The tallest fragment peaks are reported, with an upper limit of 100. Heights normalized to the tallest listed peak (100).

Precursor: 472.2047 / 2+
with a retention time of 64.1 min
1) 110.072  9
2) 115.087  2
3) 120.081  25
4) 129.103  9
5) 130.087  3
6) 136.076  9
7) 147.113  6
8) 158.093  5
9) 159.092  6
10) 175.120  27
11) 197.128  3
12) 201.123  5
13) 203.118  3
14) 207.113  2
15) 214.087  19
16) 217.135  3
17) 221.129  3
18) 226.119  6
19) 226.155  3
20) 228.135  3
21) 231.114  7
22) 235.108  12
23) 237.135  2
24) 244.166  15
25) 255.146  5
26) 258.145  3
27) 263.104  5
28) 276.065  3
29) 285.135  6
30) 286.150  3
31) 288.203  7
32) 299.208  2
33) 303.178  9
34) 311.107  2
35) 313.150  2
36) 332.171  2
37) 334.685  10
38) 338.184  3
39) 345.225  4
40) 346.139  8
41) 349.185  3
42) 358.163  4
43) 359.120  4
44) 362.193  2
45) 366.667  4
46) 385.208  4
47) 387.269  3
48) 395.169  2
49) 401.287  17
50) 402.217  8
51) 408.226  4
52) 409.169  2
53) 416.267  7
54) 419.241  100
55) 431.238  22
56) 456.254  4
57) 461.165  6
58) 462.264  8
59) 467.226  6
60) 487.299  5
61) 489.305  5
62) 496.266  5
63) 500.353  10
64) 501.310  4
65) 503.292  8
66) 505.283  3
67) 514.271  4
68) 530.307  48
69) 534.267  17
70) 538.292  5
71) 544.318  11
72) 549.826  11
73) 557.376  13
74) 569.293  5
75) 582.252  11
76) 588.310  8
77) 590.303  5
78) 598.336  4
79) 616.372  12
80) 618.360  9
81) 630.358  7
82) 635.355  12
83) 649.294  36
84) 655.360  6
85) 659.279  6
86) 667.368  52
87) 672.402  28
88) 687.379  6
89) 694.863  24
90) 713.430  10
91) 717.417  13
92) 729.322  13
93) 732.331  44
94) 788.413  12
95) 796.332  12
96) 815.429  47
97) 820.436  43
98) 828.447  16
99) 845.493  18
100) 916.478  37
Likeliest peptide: FM[Oxidation]DDPFR (confident)
Calculated mass: 942.3906 Da
Precursor error: +4.5 ppm
Explained intensity: 26%
Backbone bonds with an ion: 5 of 6
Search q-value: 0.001
Taxon: Toxoplasma gondii
Peak annotations: 120.081 (imm(F)); 158.093 (y1-NH3); 175.120 (y1); 231.114 (b2-CH4SO); 346.139 (b3-CH4SO); 402.217 (y3-NH3); 419.241 (y3); 461.165 (b4-CH4SO); 534.267 (y4); 649.294 (y5); 732.331 (y6-CH4SO); 796.332 (y6)

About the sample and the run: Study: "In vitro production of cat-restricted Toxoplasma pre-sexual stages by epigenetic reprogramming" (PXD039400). Species listed for the study: Homo sapiens and Toxoplasma gondii RH. Experimental condition: strain: RH AP2XII-1 mAID / AP2XI-2 mAID; material: infected human foreskin fibroblast cells; genotype: AP2XII-1 and AP2XI-2 conditional double knockdown (auxin-inducible degron); treatment: indole-3-acetic acid (AP2 depletion); time: 48 h; medium: DMEM with 10% fetal bovine serum. Digestion of the proteins employed trypsin. The spectra were recorded on Q Exactive HF.